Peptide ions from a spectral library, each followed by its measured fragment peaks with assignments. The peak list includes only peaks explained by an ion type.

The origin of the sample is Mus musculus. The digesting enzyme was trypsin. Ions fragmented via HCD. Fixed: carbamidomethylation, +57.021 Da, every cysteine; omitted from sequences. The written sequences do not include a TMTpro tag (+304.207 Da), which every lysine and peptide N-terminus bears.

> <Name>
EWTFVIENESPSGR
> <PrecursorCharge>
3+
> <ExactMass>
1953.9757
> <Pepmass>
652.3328
MZ,relative abundance (%),assignment
120.081,100,Imm-F
175.119,7,y1
215.139,6,IE-CO internal
226.082,7,EN-H2O internal
243.134,7,IE internal
244.093,6,EN internal
399.199,9,y4-NH3
416.225,30,y4
434.257,16,b1
503.257,48,y5
614.289,6,y6-H2O
620.336,13,b2
632.300,16,y6
693.389,3,a3
703.374,45,b3-H2O
721.384,56,b3
729.315,8,y7-NH3
746.343,49,y7
840.459,10,a4
850.441,12,b4-H2O
857.374,10,y8-H2O
858.360,15,y8-NH3
868.453,86,b4
875.385,53,y8
939.525,5,a5
967.521,55,b5
971.443,10,y9-NH3
988.469,40,y9
1080.605,8,b6
1087.537,8,y10
Assignment confidence: confident, 99%

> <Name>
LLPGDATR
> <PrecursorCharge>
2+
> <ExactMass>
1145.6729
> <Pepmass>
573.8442
MZ,relative abundance (%),assignment
158.093,8,y1-NH3
175.119,36,y1
259.140,9,y2-NH3
270.109,11,PGD internal
305.214,7,intact tag
330.177,4,y3-NH3
341.146,6,PGDA internal
347.204,100,y3
390.304,7,a1
418.299,37,b1
531.383,56,b2
564.839,9,parent-H2O^2
599.279,13,y6-NH3
616.305,32,y6
729.389,26,y7
800.485,62,b5
871.522,14,b6
972.574,7,b7
Assignment confidence: confident, 99%

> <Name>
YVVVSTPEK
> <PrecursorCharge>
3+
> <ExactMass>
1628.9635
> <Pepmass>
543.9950
MZ,relative abundance (%),assignment
199.108,11,TP internal
227.103,6,PE internal
305.214,8,intact tag
339.212,56,y3^2
380.730,3,y4-H2O^2
389.736,5,y4^2
440.283,4,a1
451.320,59,y1
468.279,25,b1
562.353,5,y2-H2O
567.347,71,b2
580.363,32,y2
638.421,3,a3
666.415,97,b3
677.416,100,y3
765.483,29,b4
778.462,5,y4
834.505,30,b5-H2O
852.522,9,b5
865.497,6,y5
935.552,11,b6-H2O
953.564,3,b6
Assignment confidence: confident, 99%

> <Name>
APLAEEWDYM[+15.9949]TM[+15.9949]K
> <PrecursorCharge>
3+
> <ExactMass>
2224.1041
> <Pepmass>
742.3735
MZ,relative abundance (%),assignment
136.076,56,Imm-Y
159.092,87,Imm-W
201.087,14,AE internal
259.093,11,EE internal
302.114,14,WD internal
305.214,14,intact tag
311.106,10,YM[+15.9949] internal
348.257,12,a1
376.252,94,b1
451.321,81,y1
534.358,28,y2-CH4SO
558.393,8,a3
586.389,56,b3
598.355,38,y2
635.405,41,y3-CH4SO
657.426,64,b4
699.403,63,y3
782.440,26,y4-CH4SO
786.468,68,b5
846.440,17,y4
915.511,100,b6
945.503,14,y5-CH4SO
1009.500,8,y5
1060.532,10,y6-CH4SO
1101.590,13,b7
1216.617,49,b8
1379.682,8,b9
Assignment confidence: confident, 99%

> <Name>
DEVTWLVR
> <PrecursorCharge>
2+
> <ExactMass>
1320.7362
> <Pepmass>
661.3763
MZ,relative abundance (%),assignment
158.092,13,y1-NH3
159.092,29,Imm-W
175.119,100,y1
420.241,14,b1
549.285,11,b2
648.351,10,b3
652.372,15,parent-H2O^2
731.390,15,b4-H2O
749.401,30,b4
773.467,15,y6
902.510,53,y7
935.478,21,b5
1048.564,18,b6
1147.635,23,b7
Assignment confidence: confident, 99%